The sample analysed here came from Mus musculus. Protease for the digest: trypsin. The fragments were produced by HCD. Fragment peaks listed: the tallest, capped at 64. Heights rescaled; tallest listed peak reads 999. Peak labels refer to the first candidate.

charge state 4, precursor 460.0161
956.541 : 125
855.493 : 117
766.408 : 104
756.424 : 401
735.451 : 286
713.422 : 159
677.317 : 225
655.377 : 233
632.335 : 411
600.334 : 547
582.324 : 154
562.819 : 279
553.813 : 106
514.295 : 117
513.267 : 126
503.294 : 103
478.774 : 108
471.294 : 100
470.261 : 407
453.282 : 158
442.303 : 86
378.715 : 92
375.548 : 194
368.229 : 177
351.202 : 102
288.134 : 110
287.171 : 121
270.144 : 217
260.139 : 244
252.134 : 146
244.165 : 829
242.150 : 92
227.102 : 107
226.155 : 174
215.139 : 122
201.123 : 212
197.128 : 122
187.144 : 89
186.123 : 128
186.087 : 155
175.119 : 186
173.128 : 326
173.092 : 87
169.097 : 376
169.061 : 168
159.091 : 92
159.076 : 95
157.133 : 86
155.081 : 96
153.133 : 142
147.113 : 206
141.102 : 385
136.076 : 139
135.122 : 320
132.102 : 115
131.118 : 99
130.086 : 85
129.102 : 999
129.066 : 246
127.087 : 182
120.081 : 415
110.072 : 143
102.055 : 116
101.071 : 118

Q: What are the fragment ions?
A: {"101.071": "a2", "102.055": "Imm-E", "129.066": "b2", "129.102": "y1-H2O", "130.086": "y1-NH3", "147.113": "y1", "226.155": "y2-H2O", "244.165": "y2", "252.134": "int. PAT-H2O", "270.144": "int. PAT", "287.171": "int. GTK", "375.548": "y11^3+", "378.715": "y7^2+", "453.282": "b5-H2O", "470.261": "y4", "471.294": "b5", "478.774": "y9^2+", "514.295": "y10^2+", "553.813": "y11-H2O^2+", "562.819": "y11^2+", "582.324": "b6-H2O", "600.334": "b6", "655.377": "y6", "713.422": "b7", "756.424": "y7", "855.493": "y8", "956.541": "y9"}

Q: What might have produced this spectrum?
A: AGTKIELPATVTGKPEPK (confidence 99%)

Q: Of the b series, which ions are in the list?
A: b2, b5, b6 and b7.

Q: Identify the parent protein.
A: Titin (Ttn, A2ASS6), residues 15493 to 15510.

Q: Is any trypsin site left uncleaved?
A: Missed after K4; count 1.